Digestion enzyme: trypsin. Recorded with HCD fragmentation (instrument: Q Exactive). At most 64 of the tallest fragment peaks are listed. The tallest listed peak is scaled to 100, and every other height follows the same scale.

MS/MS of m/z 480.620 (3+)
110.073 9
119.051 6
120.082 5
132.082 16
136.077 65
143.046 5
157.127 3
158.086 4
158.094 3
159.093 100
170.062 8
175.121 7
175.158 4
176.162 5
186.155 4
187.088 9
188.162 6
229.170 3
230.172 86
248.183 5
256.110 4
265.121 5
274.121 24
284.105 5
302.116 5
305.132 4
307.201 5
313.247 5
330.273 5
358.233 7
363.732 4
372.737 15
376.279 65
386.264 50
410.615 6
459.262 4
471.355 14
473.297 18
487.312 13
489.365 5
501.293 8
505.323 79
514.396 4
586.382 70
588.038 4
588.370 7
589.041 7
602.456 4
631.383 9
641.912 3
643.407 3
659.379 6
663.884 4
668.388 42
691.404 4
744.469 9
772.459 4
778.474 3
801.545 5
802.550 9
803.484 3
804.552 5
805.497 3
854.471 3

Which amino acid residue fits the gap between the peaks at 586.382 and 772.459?
The spacing comes out at 186.077. That corresponds to tryptophan (W), residue mass 186.079.

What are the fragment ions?
376.279 [y1 +K(tmt)], 505.323 [y2 +E], 668.388 [y3 +Y], 854.471 [y4 +W], 663.884 [y6^2+ +K(tmt)D], 471.355 [b2 +IK(tmt)], 586.382 [b3 +D], 772.459 [b4 +W], 487.312 [y2-H2O], 459.262 [b5-H2O^2+], 744.469 [a4], 274.121 [int. DW-CO], 302.116 [int. DW], 473.297 [int. K(tmt)D], 659.379 [int. K(tmt)DW], 136.077 [imm Y], 159.093 [imm W], 230.172 [cleaved tag]

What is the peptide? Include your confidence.
* IK(tmt)DWYEK(tmt) (0.99)